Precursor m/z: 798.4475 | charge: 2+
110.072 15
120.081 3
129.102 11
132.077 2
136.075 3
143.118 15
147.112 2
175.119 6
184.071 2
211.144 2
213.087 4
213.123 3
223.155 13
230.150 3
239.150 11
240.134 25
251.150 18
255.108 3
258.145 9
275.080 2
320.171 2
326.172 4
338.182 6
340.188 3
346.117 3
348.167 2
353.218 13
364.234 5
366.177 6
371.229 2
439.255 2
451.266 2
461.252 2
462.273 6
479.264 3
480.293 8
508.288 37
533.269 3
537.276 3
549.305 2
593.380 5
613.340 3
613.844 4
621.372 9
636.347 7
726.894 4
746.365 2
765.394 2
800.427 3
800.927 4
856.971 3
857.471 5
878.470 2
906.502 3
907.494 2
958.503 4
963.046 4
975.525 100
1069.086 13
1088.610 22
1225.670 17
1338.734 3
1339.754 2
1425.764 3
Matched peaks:
y1	175.12
y4	537.28
y5	636.35
y6	765.39
y7	878.47
y8	975.53
y9	1088.61
y10	1225.67
y10++	613.34
b2	258.15
b3	371.23
b4	508.29
b5	621.37
y8-NH3	958.50
y8-H2O++	479.26
b2-H2O	240.13
b3-H2O	353.22
a1	143.12
a2	230.15
a4	480.29
a5	593.38
internal-LP	211.14
internal-IH-CO	223.16
internal-IH	251.15
internal-SIH-H2O	320.17
internal-SIH	338.18
internal-PLE	340.19
internal-IHL	364.23
internal-PLEV	439.26
internal-SIHL	451.27
H immonium	110.07
Y immonium	136.08
y10++ M+1	613.84
ID: (cam)-LSIHLPLEVAYQR
Confidence in the match: 0.70
Neutral mass: 1594.880 Da

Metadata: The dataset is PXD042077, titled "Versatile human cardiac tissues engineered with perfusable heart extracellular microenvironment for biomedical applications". Species sampled: Sus scrofa domesticus. The peptides result from digestion with trypsin. The measurements used Q Exactive HF as the mass spectrometer and HCD for fragmentation.